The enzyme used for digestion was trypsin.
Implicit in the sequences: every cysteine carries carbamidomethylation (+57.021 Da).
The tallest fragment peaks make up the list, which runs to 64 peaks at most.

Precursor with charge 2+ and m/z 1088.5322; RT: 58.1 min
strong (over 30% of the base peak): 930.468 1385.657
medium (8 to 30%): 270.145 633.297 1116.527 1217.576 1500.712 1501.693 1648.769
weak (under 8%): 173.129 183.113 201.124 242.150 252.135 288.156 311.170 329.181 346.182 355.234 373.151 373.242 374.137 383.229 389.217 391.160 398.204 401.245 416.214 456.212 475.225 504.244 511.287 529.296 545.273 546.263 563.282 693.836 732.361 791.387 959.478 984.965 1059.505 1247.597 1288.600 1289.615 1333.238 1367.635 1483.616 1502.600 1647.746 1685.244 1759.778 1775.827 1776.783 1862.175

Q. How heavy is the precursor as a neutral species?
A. 2175.050 Da, where the mass equals 2 times (m/z − 1.00728).

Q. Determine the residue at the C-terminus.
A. Arginine, symbol R.

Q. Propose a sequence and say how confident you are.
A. LSSIQFDPATGEPTVSAENGR - 0.99

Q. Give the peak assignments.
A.
346.182 y(3) +NGR
475.225 y(4) +E
546.263 y(5) +A
633.297 y(6) +S
732.361 y(7) +V
930.468 y(9) +PT
1059.505 y(10) +E
1116.527 y(11) +G
1217.576 y(12) +T
1288.600 y(13) +A
1385.657 y(14) +P
1500.712 y(15) +D
1647.746 y(16) +F
1775.827 y(17) +Q
201.124 b(2) +LS
288.156 b(3) +S
401.245 b(4) +I
529.296 b(5) +Q
791.387 b(7) +FD
959.478 b(9) +PA
1367.635 y(14)-H2O
183.113 b(2)-H2O
270.145 b(3)-H2O
383.229 b(4)-H2O
511.287 b(5)-H2O
173.129 a(2)
373.242 a(4)
242.150 internal IQ
311.170 internal SIQ-H2O
329.181 internal SIQ
389.217 internal IQF
391.160 internal QFD
416.214 internal SSIQ
504.244 internal IQFD
1289.615 y(13) 13C